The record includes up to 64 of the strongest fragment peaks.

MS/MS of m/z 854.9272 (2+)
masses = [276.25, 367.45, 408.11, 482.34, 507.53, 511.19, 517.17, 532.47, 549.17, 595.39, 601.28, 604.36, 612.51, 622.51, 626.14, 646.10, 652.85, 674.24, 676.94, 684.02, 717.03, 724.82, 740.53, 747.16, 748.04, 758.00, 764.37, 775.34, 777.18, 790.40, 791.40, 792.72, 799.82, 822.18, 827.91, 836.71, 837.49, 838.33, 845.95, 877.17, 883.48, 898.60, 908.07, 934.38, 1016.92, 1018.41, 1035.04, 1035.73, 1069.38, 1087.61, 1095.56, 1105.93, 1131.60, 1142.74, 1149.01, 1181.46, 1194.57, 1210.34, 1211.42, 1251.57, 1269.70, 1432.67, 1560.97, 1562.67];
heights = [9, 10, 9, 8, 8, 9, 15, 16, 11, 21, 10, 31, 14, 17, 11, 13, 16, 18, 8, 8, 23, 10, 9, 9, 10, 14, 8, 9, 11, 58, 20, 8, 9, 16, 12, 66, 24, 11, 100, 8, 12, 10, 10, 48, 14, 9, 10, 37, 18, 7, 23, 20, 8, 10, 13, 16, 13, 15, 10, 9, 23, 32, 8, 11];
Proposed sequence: YIYYATGSSVSQLEK (99%)
Calculated mass: 1707.8356 Da
Error: +2.5 ppm
Matched intensity: 43%
Organism: Acetobacterium wieringae
Observed mass: 1707.840 Da
Peaks accounted for: y2 276.25, y4 517.17, y5 604.36, y7 790.40, y9 934.38, y10 1035.73, y12 1269.70, y13 1432.67, y13 2+ 717.03, b5 674.24, b6 775.34, b14 1562.67, y10-NH3 1018.41, y12-H2O 1251.57, y14-H2O 2+ 764.37, b10-H2O 1087.61, p-H2O 2+ 845.95, y7 iso1 791.40

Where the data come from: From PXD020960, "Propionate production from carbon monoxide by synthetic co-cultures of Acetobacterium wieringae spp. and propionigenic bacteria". The study covers Acetobacterium wieringae and Anaerotignum neopropionicum DSM 3847. Recorded for this sample: strain: Acetobacterium wieringae strain JM + Anaerotignum neopropionicum DSM 3847; material: cell pellet; treatment: carbon monoxide with 20 mM acetate; medium: basal medium with 1 mM formate, 0.1 g/L yeast extract, 20 mM acetate, CO/N2/CO2 (50:30:20) headspace; time: day 15; extract: SDS lysate, in-gel trypsin digest; fraction: gel slice 2. enzyme=trypsin. Instrument: LTQ Orbitrap; fragmentation: CID. Fragment m/z values are accurate only to about 0.5.